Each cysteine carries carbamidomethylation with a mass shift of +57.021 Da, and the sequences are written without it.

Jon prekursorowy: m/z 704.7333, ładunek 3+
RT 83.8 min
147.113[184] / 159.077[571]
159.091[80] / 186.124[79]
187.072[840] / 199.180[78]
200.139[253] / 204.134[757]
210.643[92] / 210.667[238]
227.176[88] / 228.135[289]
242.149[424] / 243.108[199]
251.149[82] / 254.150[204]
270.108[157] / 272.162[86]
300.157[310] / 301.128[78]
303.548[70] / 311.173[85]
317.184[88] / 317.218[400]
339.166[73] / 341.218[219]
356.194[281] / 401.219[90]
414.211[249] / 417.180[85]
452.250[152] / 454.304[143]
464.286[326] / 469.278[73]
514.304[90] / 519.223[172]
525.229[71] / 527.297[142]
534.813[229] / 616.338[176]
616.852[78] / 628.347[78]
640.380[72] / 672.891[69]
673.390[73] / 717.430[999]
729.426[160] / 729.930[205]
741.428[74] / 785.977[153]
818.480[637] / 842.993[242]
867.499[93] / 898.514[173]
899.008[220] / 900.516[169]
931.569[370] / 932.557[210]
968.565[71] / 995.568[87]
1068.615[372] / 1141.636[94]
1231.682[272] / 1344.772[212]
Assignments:
mz,ion
147.113,y1
204.134,y2
317.218,y3
464.286,y4
717.430,y7
818.480,y8
931.569,y9
1068.615,y10
534.813,y10^2
1231.682,y11
616.338,y11^2
1344.772,y12
672.891,y12^2
729.426,y13^2
785.977,y14^2
842.993,y15^2
187.072,b2
300.157,b3
186.124,y2-H2O
898.514,y16-NH3^2
525.229,b5-NH3
159.077,a2
272.162,a3
199.180,internal-II-CO
200.139,internal-NI-CO
227.176,internal-II
228.135,internal-NI
242.149,internal-LQ
243.108,internal-QN
251.149,internal-HL
254.150,internal-PGV
301.128,internal-YH
341.218,internal-NII
356.194,internal-LQN
401.219,internal-PGVF
414.211,internal-LYH
454.304,internal-NIIL
469.278,internal-LQNI
514.304,internal-PGVFI
527.297,internal-ILYH
673.390,y12^2 iso1
729.930,y13^2 iso1
899.008,y16-NH3^2 iso1
Matches: {"N[Deamidated]ALQNIILYHLTPGVFIGK": "95%"}
Elemental formula: C100H158N24O26
Theoretical neutral mass: 2111.1779 Da
Error: +0.1 ppm
Bond coverage: 15 of 18
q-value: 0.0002
Source protein: Periostin (POSTN, Q15063)
Location: 557-575
Precursor neutral mass: 2111.178 Da
Residues the ladder does not order: N1-A2, P13-V15

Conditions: The analysed material came from Homo sapiens. Sample conditions: material: aortic valve leaflet; extract: 4 M guanidine hydrochloride extract (core matrisome), deglycosylated. Proteins were cut into peptides with trypsin. The fragmentation method was HCD, and the measurements were made on Q Exactive HF.